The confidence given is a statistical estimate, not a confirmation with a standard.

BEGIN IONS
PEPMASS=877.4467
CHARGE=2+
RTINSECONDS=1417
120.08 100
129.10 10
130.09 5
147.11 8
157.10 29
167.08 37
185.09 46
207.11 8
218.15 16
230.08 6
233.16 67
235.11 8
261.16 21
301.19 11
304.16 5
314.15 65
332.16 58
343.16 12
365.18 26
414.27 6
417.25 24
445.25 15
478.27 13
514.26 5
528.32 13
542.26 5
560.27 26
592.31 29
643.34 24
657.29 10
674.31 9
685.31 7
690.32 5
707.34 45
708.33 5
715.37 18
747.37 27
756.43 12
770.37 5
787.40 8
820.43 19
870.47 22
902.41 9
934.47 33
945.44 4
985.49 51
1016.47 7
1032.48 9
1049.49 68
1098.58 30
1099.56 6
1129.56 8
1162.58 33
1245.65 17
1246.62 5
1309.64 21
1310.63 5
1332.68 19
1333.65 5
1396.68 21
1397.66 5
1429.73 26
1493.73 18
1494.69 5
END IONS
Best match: FLPSFIDNIDNLM(+15.99)AK (prob. 99%)
Elemental formula: C80H124N18O24S; Mass error: +1.8 ppm; Bond coverage: 13 of 14; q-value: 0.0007; Protein match: Sulfite reductase [NADPH] hemoprotein beta-component (cysI, Q8X7U2); Measured neutral mass: 1752.879 Da
Fragment matches:
120.08 → F immonium
129.10 → y1-H2O
130.09 → y1-NH3
147.11 → y1
157.10 → int PS-CO
167.08 → int PS-H2O
185.09 → int PS
207.11 → int SF-CO
218.15 → y2
230.08 → int DN
233.16 → a2
235.11 → int SF
261.16 → b2
301.19 → y3-CH4SO
314.15 → int PSF-H2O
332.16 → int PSF
343.16 → int IDN
365.18 → y3
414.27 → y4-CH4SO
417.25 → a4
445.25 → b4
478.27 → y4
528.32 → y5-CH4SO
560.27 → int PSFID
592.31 → b5
643.34 → y6-CH4SO
674.31 → int PSFIDN
690.32 → y6-NH3
707.34 → y6
715.37 → y13-CH4SO++
747.37 → y13++
756.43 → y7-CH4SO
820.43 → b7
870.47 → y8-CH4SO
934.47 → b8
985.49 → y9-CH4SO
1049.49 → y9
1098.58 → y10-CH4SO
1162.58 → b10
1245.65 → y11-CH4SO
1309.64 → y11
1332.68 → y12-CH4SO
1396.68 → y12
1429.73 → y13-CH4SO
1493.73 → y13

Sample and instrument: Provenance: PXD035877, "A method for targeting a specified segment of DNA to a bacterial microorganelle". The origin of the sample is Escherichia coli. Sample details: strain: JW0336 (Keio collection, lacI deletion); material: affinity-purified Pdu microcompartments; treatment: L-arabinose induction; dose: 0.4% L-arabinose; time: 1 h induction; medium: M9 minimal medium with 0.2% glucose; extract: SDS-PAGE gel band tryptic digest; method: nanoLC C18, solariX XR FT-ICR, HCD MS/MS. Enzyme: trypsin. Frag. method: HCD.